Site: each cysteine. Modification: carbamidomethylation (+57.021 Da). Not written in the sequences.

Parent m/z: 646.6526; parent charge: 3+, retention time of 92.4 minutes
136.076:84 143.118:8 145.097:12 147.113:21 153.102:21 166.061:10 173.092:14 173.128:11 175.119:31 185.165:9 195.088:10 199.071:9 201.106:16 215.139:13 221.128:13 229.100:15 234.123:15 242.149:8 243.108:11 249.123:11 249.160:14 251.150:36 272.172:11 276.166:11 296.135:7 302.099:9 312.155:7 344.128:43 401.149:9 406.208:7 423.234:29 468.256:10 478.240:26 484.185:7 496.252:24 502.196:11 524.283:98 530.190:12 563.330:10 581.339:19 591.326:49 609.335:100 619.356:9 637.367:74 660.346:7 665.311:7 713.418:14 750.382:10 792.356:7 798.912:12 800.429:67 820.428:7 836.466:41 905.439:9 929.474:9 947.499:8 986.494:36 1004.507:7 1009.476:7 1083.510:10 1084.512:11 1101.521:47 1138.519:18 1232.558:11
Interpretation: IHGTSIPMDGEYLTFTR - near certain, 99%
PTMs: none | Monoisotopic mass: 1936.9353 Da | Error: +0.3 ppm
Peak labels:
b6+	609.335
y4+	524.283
imm Y	136.076
y5+	637.367
y6+	800.429
b6-H2O+	591.326
y9+	1101.521
internal-PMD	344.128
y8+	986.494
b2+	251.150
y1+	175.119
y3+	423.234
b5-H2O+	478.240
b5+	496.252
a6+	581.339
b11+	1138.519
internal-PM-CO	201.106
internal-PM	229.100
internal-LT	215.139
internal-TF-CO	221.128
internal-PMDGE	530.190
y10+	1232.558
y2+	276.166
internal-TF	249.123
y9-H2O+ isotope	1084.512
y9-H2O+	1083.510
a5+	468.256
internal-HG	195.088
y7+	929.474
y5-H2O+	619.356
internal-PMDG	401.149
internal-DGE	302.099
y3-NH3+	406.208
y11++	665.311
internal-HGT	296.135
b10+	1009.476

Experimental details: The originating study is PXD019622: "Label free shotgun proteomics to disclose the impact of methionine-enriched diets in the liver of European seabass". The sample originates from Dicentrarchus labrax. Sample details: material: liver; time: 85 days of feeding. The peptides come from proteins digested with trypsin. Spectrometer: Q Exactive.